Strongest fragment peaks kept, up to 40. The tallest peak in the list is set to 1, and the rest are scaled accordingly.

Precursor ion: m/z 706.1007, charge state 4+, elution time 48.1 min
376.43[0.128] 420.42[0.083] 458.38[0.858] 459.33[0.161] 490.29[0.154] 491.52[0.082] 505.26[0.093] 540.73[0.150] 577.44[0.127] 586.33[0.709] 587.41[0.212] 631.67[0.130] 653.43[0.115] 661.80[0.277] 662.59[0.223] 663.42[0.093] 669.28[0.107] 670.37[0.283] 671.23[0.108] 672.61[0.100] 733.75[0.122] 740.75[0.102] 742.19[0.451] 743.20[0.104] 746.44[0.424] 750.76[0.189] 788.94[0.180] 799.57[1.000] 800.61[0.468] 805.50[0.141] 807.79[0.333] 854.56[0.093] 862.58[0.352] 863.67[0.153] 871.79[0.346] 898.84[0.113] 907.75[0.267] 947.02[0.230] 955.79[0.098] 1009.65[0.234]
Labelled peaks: 458.38 y4+ | 586.33 y5+ | 799.57 y7+ | 670.37 y12++ | 750.76 y13++ | 807.79 y14++ | 871.79 y15++ | 376.43 b1+ | 490.29 b2+ | 577.44 b3+ | 805.50 b5+ | 862.58 b6+ | 1009.65 b7+ | 742.19 b11++ | 854.56 b13++ | 955.79 b15++ | 459.33 y4+ isotope | 587.41 y5+ isotope | 800.61 y7+ isotope | 863.67 b6+ isotope
Ranked matches:
#1 [+304.2054]-ANSLDGFAQNC[+57.0215]PQDSINVQPVSR - firm, 99%
Precursor mass error: -1.1 ppm
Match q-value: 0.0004
Source protein: A-kinase anchor protein SPHKAP (Sphkap, P0C6C0)
Location: 1238-1260
Measured neutral mass: 2820.374 Da

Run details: In terms of species, the sample is from Rattus rattus. Experimental condition: material: INS-1E insulinoma cells; strain: INS-1E. For digestion, trypsin was used. Data were collected with CID fragmentation on LTQ Orbitrap Velos. MS2 resolution: low (0.5 m/z tolerance).